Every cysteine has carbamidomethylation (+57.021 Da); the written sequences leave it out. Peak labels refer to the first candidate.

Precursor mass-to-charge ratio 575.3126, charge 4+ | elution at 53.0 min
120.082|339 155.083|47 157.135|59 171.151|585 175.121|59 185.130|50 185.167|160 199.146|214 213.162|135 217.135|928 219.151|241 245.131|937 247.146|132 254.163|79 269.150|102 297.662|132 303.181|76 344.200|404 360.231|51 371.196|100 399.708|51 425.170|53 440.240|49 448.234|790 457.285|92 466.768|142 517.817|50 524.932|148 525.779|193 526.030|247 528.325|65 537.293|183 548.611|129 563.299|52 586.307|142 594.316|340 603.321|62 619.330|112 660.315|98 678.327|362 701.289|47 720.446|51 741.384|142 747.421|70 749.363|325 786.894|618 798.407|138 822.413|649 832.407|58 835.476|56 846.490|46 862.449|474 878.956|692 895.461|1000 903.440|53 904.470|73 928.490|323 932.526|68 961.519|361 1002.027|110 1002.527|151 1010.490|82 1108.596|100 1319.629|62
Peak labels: 175.121 is y1, 303.181 is y2, 440.240 is y3, 537.293 is y4, 269.150 is y4(2+), 594.316 is y5, 297.662 is y5(2+), 741.384 is y6, 371.196 is y6(2+), 798.407 is y7, 399.708 is y7(2+), 895.461 is y8, 448.234 is y8(2+), 1010.490 is y9, 1319.629 is y12, 660.315 is y12(2+), 786.894 is y14(2+), 524.932 is y14(3+), 822.413 is y15(2+), 548.611 is y15(3+), 878.956 is y16(2+), 586.307 is y16(3+), 928.490 is y17(2+), 619.330 is y17(3+), 1002.027 is y18(2+), 525.779 is y19(4+), 199.146 is b2, 171.151 is a2, 155.083 is internal PG, 157.135 is internal LA-CO, 185.130 is internal LA, 185.167 is internal VL-CO, 213.162 is internal VL, 217.135 is internal PF-CO, 219.151 is internal FV-CO, 245.131 is internal PF, 247.146 is internal FV, 254.163 is internal PR, 344.200 is internal VPF, 360.231 is internal FVL, 425.170 is internal PPDD, 457.285 is internal PFVL, 528.325 is internal PFVLA, 563.299 is internal PRPPD, 678.327 is internal PRPPDD, 120.082 is immonium F, 526.030 is y19(4+) 13C, 1002.527 is y18(2+) 13C
Top hit: VVPFVLAPRPPDDPGFGPHQR, 0.99
Modifications: none | Chemical formula: C107H160N30O27 | Monoisotopic mass: 2297.2069 Da | Share of listed intensity explained: 85% | Cleavages seen: 16 of 20 | Source protein: Disintegrin and metalloproteinase domain-containing protein 17 (ADAM17, P78536) | Position in protein: 11-31 | Taxon: Homo sapiens | Observed mass: 2297.221 Da | Order taken from the database: P8-R9, P10-D12

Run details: The specimen is from Homo sapiens. Which fragmentation method? HCD.